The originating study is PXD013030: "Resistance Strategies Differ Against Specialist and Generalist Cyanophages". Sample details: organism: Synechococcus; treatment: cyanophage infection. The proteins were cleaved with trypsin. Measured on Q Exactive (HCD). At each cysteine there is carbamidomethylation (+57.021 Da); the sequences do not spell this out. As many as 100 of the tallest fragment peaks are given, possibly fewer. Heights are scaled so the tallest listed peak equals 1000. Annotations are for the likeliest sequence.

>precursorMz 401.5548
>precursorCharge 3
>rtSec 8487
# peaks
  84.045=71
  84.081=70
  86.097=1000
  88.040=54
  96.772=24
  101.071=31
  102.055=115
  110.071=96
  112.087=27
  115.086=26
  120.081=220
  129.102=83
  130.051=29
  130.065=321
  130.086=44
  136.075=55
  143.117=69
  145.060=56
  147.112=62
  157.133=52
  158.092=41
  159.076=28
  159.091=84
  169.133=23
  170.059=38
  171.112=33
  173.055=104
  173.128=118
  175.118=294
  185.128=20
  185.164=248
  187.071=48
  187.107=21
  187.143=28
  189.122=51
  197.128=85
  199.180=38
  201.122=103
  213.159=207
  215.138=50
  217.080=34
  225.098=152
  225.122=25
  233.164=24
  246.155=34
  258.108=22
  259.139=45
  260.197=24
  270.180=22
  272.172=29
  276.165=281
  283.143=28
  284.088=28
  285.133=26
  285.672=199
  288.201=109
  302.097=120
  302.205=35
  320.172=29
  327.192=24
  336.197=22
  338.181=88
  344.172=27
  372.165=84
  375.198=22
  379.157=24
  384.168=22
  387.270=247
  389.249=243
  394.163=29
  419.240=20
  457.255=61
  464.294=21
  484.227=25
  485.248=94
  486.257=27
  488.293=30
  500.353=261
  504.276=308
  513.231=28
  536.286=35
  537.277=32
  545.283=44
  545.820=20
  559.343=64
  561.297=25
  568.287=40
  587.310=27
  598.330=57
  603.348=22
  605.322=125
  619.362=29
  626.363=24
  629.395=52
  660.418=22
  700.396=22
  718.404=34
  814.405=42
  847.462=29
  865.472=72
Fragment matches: 86.097 L/I immonium, 88.040 D immonium, 110.071 H immonium, 112.087 R-NH3 immonium, 120.081 F immonium, 158.092 y1-NH3, 173.128 a2, 175.118 y1, 187.143 internal-LT-CO, 197.128 internal-LT-H2O, 201.122 b2, 215.138 internal-LT, 217.080 internal-TD, 225.098 internal-SH, 259.139 y2-NH3, 276.165 y2, 285.133 internal-HF, 320.172 b3-H2O, 338.181 b3, 372.165 internal-SHF, 389.249 y3, 457.255 a4, 485.248 b4, 504.276 y4, 545.283 y9²⁺, 587.310 y5-H2O, 598.330 b5, 605.322 y5, 700.396 y6-H2O, 718.404 y6, 814.405 b7, 847.462 y7-H2O, 865.472 y7
Sequence: LSHFLTDITR [99%]
Formula: C54H87N15O16
Error: -2.4 ppm
Intensity explained: 50%
Bond coverage: 9 of 9
Measured neutral mass: 1201.643 Da
Residues the ladder does not order: none